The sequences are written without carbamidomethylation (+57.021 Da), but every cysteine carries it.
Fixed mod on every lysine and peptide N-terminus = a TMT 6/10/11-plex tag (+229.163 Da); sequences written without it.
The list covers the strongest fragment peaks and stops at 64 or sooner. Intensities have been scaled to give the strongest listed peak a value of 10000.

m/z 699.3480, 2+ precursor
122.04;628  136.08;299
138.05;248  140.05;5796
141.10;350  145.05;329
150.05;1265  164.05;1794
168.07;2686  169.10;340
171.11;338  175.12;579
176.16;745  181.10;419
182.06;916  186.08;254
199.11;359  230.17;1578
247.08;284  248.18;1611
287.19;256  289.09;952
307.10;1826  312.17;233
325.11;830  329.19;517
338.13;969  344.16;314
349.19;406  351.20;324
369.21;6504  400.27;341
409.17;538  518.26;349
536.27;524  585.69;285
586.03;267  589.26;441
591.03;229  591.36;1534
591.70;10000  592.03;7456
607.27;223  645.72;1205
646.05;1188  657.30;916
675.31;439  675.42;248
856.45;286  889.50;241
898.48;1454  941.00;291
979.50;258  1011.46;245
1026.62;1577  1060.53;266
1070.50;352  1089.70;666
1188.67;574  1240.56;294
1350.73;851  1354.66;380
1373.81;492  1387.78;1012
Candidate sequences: {"GTPYEYEGPR": "fairly high"}
Backbone bonds with an ion: 3 of 9; Source protein: Protein disulfide-isomerase (NEMVEDRAFT_v1g193399, A7STM8); Species: Nematostella vectensis; Order not shown by the fragments: T2-E7, G8-P9
What each peak is: 175.12 is y1 +R, 329.19 is y3 +GP, 287.19 is b1 +G, 312.17 is y3-NH3, 136.08 is immonium Y, 230.17 is intact tag

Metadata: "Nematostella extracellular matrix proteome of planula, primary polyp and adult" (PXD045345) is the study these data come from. The sample is from Nematostella vectensis. The sample: material: decellularized mesoglea (extracellular matrix). The proteins had been digested by trypsin. The instrument was Q Exactive.